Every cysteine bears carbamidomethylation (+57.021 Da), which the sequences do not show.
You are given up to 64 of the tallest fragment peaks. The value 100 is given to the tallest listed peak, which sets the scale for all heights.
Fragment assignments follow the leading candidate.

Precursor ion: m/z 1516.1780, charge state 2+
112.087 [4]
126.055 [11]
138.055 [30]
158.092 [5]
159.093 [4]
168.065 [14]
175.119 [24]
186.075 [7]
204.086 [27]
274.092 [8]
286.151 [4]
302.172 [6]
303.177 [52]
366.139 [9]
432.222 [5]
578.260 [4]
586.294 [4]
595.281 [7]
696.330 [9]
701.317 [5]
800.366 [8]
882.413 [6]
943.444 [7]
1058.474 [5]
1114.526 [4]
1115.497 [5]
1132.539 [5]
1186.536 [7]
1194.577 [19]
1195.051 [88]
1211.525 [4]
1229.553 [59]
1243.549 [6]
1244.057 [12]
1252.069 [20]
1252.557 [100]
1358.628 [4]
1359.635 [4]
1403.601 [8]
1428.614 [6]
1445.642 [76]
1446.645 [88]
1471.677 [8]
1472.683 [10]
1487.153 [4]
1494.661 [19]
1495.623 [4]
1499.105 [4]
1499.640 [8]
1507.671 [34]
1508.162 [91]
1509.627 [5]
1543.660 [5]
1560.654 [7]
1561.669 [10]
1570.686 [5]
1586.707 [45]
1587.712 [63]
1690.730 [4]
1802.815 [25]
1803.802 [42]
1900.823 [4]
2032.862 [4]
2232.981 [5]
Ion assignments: 175.119 is y1, 303.177 is y2, 432.222 is y3, 595.281 is y4, 696.330 is y5, 882.413 is y6, 1358.628 is y10, 1445.642 is y11, 1560.654 is y12, 1802.815 is y14, 1252.069 is y20 2+, 800.366 is b6, 1114.526 is b9, 1229.553 is b10, 1471.677 is b12, 1586.707 is b13, 158.092 is y1-NH3, 286.151 is y2-NH3, 578.260 is y4-NH3, 1428.614 is y11-NH3, 1543.660 is y12-NH3, 1243.549 is y20-NH3 2+, 1507.671 is parent-NH3 2+, 112.087 is Imm-R-NH3, 159.093 is Imm-W, 1244.057 is y20-NH3 2+ M+1, 1359.635 is y10 M+1, 1446.645 is y11 M+1, 1472.683 is b12 M+1, 1508.162 is parent-NH3 2+ M+1, 1561.669 is y12 M+1, 1587.712 is b13 M+1
Shortlist: {"LNWDDRTVNDLEDSYGQQWTYEQR": "high"}
Molecular formula: C131H187N37O47 | Precursor error: +1.1 ppm | Share of listed intensity explained: 60% | Backbone bonds with an ion: 13 of 23 | Protein match: Sodium/potassium-transporting ATPase subunit alpha-3 (Atp1a3, Q6PIC6) | Protein positions: 878-901 | Residues whose order the peaks leave open: L1-D4, D5-R6, T7-N9, L11-E12, Y15-Q18

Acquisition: Material from Mus musculus was analysed. The sample: genotype: wild type; material: forebrain; extract: integral membrane fraction (carbonate-extracted); time: adult. Peptides were generated by digestion with trypsin.